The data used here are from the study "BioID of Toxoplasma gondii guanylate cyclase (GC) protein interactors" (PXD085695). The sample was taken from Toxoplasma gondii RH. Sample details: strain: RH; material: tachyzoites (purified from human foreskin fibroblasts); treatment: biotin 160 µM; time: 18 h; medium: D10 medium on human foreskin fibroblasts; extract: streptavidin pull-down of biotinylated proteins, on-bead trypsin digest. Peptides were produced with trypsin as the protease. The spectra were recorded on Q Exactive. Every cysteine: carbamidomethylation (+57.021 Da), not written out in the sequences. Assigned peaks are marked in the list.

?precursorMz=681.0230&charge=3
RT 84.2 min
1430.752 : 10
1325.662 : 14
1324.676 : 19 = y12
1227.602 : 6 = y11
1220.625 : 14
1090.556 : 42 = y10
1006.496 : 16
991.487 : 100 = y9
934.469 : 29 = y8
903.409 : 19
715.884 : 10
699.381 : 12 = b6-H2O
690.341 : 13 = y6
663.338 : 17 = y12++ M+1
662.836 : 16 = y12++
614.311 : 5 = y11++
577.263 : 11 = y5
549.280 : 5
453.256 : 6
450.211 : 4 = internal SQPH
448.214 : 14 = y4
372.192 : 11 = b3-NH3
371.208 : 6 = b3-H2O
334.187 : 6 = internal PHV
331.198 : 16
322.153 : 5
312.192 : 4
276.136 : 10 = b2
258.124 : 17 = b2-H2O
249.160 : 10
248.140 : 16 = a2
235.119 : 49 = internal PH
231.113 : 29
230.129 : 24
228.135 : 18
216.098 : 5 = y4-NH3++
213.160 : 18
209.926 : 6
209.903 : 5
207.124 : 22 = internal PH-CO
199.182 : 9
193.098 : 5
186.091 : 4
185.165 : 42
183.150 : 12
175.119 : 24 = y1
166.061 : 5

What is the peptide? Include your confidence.
- QFLLSQPHVGPFLEASDR | confident

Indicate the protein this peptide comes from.
Elongation of fatty acids protein (BN1205_102470, B9QJA7), residues 23 to 40.

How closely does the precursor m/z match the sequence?
A theoretical m/z of 681.0216 puts the error at +2.1 ppm.

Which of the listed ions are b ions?
b2.

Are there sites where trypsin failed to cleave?
No missed cleavages.